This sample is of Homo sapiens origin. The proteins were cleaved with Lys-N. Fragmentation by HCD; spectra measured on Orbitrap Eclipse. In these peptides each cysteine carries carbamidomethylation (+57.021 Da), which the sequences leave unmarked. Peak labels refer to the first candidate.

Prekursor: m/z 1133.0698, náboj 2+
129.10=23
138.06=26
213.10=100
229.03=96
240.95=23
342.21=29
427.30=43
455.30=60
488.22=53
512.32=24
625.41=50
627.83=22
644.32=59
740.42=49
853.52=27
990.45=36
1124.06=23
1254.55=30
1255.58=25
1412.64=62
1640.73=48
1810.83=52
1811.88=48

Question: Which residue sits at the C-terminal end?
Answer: G = glycine.

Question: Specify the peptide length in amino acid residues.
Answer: The peptide is 22 residues long.

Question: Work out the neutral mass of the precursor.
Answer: M = (m/z − 1.00728) × 2 = 2264.125 Da.

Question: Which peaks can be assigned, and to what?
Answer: y2 = 213.10, y4 = 488.22, y6 = 644.32, y9 = 990.45, y11 = 1254.55, y13 = 1412.64, y15 = 1640.73, y17 = 1810.83, b4 = 342.21, b5 = 455.30, b6 = 512.32, b7 = 625.41, b8 = 740.42, b9 = 853.52, p-H2O^2 = 1124.06

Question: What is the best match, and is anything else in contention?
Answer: {"KAAAIGIDLGTTYSCVGVFQHG": "very strong"}

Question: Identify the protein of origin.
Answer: Heat shock 70 kDa protein 1A (HSPA1A, P0DMV8), residues 3 to 24.

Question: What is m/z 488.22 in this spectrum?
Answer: That peak, m/z 488.22, is y4: the last 4 residues (FQHG), charge 1+.

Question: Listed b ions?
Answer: b4, b5, b6, b7, b8 and b9.

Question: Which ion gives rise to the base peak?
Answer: The annotation at m/z 213.10 is y2, which stands for the last 2 residues (HG), charge 1+.